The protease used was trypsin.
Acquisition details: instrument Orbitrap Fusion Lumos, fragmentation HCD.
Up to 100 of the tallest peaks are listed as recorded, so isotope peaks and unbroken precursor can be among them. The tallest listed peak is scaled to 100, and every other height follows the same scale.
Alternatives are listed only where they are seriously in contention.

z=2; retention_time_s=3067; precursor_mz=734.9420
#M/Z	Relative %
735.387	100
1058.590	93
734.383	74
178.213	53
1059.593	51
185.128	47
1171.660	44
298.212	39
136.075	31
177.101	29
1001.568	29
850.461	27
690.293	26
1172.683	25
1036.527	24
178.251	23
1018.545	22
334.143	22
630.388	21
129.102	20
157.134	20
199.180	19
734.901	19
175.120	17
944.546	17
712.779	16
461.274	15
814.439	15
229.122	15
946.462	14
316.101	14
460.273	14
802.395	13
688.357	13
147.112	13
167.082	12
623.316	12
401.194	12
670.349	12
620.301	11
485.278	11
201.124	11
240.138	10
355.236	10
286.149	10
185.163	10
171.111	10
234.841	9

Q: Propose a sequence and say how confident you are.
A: ALIIGGGSGLGLEIAK
Confidence: very strong, 99%
Not ruled out: n/a

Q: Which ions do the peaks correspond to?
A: y12 = 1058.59, y12 13C = 1059.59, b2 = 185.13, y13 = 1171.66, b3 = 298.21, y11 = 1001.57, y6 = 630.39, y1-H2O = 129.10, a2 = 157.13, y10 = 944.55, y4 = 460.27, y1 = 147.11, y2-NH3 = 201.12

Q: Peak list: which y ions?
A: y1, y4, y6, y10, y11, y12 and y13.